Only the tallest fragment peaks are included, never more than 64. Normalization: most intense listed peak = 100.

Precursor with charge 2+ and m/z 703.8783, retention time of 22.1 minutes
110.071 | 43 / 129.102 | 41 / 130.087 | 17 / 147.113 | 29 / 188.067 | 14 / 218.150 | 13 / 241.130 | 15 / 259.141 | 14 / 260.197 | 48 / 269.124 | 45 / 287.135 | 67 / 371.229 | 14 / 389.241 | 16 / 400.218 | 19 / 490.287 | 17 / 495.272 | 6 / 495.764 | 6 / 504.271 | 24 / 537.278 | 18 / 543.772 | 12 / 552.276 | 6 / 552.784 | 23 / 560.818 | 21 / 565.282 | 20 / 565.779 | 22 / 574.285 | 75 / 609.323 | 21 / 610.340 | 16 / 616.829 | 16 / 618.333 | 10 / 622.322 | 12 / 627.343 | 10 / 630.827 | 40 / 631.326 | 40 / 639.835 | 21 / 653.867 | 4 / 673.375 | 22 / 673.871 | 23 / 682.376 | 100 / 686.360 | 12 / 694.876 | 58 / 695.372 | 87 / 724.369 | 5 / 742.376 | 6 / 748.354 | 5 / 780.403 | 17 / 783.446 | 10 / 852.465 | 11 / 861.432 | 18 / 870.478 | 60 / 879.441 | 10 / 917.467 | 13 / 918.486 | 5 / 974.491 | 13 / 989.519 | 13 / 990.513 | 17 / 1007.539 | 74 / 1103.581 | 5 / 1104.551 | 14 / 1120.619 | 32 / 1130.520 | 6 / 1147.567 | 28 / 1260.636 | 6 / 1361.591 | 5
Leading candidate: (+43.01)-GSVLHSRHTELK 0.99
PTMs: carbamylation on the N-terminus | Elemental formula: C59H99N21O19 | Error: -0.4 ppm | Explained intensity: 75% | Species: Homo sapiens | Observed mass: 1405.742 Da | Order not fixed by the main ion series: none
Identified fragments:
147.113  y_1
260.197  y_2
389.241  y_3
490.287  y_4
627.343  y_5
783.446  y_6
870.478  y_7
1007.539  y_8
504.271  y_8^2+
1120.619  y_9
560.818  y_9^2+
610.340  y_10^2+
653.867  y_11^2+
188.067  b_2
287.135  b_3
400.218  b_4
537.278  b_5
780.403  b_7
917.467  b_8
1147.567  b_10
574.285  b_10^2+
1260.636  b_11
630.827  b_11^2+
129.102  y_1-18
130.087  y_1-17
371.229  y_3-18
852.465  y_7-18
989.519  y_8-18
990.513  y_8-17
495.272  y_8-18^2+
495.764  y_8-17^2+
1103.581  y_9-17
269.124  b_3-18
1130.520  b_10-17
565.282  b_10-18^2+
565.779  b_10-17^2+
622.322  b_11-17^2+
259.141  a_3
694.876  prec-18^2+
695.372  prec-17^2+
110.071  H immonium
631.326  b_11^2+ 13C

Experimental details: The sample derives from Homo sapiens. Sample conditions: strain: U2OS; treatment: untreated; time: 0 h; extract: His10-SUMO-2 conjugate purification (denaturing). Proteolysis was carried out with trypsin. Peptides were fragmented with HCD.